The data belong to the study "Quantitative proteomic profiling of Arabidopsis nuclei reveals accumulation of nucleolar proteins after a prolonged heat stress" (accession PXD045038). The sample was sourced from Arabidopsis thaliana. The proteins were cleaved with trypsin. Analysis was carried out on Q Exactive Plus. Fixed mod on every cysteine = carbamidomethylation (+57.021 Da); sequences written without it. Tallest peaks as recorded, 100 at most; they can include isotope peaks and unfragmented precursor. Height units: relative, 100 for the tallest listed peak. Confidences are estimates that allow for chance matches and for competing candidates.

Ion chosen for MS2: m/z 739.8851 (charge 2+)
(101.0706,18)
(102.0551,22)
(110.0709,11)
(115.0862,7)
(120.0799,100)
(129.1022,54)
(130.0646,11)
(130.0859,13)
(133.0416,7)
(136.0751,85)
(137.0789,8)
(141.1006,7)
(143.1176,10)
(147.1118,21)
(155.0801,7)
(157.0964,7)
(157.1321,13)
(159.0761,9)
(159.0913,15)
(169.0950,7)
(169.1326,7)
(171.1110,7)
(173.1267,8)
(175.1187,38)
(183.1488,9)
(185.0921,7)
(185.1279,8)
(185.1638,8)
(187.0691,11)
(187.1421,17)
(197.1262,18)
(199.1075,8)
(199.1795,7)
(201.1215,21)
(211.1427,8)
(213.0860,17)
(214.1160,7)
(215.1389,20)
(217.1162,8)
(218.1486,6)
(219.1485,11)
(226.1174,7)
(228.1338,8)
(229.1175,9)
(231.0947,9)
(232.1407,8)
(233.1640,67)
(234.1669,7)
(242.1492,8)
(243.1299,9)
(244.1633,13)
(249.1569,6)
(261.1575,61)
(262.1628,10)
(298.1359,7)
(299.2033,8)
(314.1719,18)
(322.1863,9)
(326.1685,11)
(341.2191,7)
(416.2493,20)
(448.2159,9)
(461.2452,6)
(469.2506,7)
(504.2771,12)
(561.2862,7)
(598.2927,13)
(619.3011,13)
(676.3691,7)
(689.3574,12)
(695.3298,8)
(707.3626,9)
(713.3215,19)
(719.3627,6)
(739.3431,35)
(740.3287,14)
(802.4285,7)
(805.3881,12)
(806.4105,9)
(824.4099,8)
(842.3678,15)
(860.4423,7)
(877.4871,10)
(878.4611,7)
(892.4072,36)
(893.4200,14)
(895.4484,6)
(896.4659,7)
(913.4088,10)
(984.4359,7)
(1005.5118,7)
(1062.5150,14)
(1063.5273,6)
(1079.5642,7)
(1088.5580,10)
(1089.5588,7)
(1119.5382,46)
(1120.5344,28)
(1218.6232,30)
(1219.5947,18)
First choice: IFVGGLSWDVTER - 0.99
Error: -0.6 ppm; Cleavages seen: 9 of 12; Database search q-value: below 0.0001
Assigned peaks: 102.0551 = Imm-E | 120.0799 = Imm-F | 159.0913 = Imm-W | 175.1187 = y1 | 214.1160 = VGG internal | 228.1338 = GGL internal | 233.1640 = a2 | 234.1669 = a2 M+1 | 261.1575 = b2 | 262.1628 = b2 M+1 | 504.2771 = y4 | 619.3011 = y5 | 805.3881 = y6 | 892.4072 = y7 | 1005.5118 = y8 | 1062.5150 = y9 | 1063.5273 = y9 M+1 | 1119.5382 = y10 | 1120.5344 = y10 M+1 | 1218.6232 = y11